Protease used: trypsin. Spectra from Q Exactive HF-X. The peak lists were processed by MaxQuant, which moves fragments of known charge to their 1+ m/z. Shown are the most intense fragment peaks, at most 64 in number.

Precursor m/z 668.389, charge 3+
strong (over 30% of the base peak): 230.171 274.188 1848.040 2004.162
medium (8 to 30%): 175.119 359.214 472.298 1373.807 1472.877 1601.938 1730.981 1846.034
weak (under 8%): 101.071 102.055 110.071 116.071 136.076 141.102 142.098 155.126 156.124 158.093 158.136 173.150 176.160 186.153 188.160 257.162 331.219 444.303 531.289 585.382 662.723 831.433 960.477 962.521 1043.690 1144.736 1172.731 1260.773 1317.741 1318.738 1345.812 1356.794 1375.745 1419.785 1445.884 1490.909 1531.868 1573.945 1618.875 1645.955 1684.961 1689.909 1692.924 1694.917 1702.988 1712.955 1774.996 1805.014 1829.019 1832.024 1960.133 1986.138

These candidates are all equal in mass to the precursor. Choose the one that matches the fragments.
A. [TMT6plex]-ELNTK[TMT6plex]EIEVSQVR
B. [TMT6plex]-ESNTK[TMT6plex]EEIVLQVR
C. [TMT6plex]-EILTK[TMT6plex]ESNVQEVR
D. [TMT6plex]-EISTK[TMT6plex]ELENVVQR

[TMT6plex]-EILTK[TMT6plex]ESNVQEVR, listed as C. The number of matched b and y ions is 7 for A, 5 for B, 14 for C and 6 for D.

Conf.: 99%
Peaks accounted for:
175.119 y_1
274.188 y_2
531.289 y_4
831.433 y_7
960.477 y_8
1317.741 y_9
1531.868 y_11
359.214 b_1
472.298 b_2
585.382 b_3
1043.690 b_5
1172.731 b_6
1373.807 b_8
1472.877 b_9
158.093 y_1-NH3
257.162 y_2-NH3
1712.955 b_11-NH3
331.219 a_1
444.303 a_2
1144.736 a_6
1345.812 a_8
101.071 immonium Q
102.055 immonium E
230.171 cleaved tag